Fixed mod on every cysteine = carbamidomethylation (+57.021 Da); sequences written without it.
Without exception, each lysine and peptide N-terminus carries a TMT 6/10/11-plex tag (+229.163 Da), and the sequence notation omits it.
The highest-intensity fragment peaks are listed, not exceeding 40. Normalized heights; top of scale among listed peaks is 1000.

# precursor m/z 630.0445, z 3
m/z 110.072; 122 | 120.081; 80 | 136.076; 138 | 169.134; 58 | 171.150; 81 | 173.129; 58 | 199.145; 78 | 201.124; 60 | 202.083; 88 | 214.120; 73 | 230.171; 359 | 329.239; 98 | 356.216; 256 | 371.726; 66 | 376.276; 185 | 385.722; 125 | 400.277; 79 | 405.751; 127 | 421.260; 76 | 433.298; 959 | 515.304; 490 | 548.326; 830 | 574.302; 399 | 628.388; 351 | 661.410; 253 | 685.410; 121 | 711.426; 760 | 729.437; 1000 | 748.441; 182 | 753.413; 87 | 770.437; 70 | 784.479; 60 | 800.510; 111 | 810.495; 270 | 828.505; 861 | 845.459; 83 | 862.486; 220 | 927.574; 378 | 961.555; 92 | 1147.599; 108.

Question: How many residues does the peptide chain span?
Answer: Residues: 14.

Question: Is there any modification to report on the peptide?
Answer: Yes, the following: deamidation on N3.

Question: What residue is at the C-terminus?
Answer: Lysine, K.

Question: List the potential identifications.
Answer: VAN(deam)LTVVVNSLDGK
How sure: secure, 99%

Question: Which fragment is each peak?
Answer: 376.276: y1, 433.298: y2, 548.326: y3, 661.410: y4, 748.441: y5, 862.486: y6, 961.555: y7, 329.239: b1, 400.277: b2, 515.304: b3, 628.388: b4, 729.437: b5, 828.505: b6, 927.574: b7, 845.459: y6-NH3, 711.426: b5-H2O, 810.495: b6-H2O, 800.510: a6, 171.150: int VV-CO, 173.129: int TV-CO, 199.145: int VV, 201.124: int TV, 202.083: int NS, 214.120: int VN, 230.171: whole tag

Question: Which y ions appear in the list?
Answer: y1, y2, y3, y4, y5, y6 and y7.

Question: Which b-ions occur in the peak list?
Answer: b1, b2, b3, b4, b5, b6 and b7.

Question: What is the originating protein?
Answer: Fibroleukin (Fgl2, P12804), residues 170 to 183.

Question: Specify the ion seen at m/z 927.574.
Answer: The m/z 927.574 peak is b7, meaning the first 7 residues (VANLTVV), charge 1+.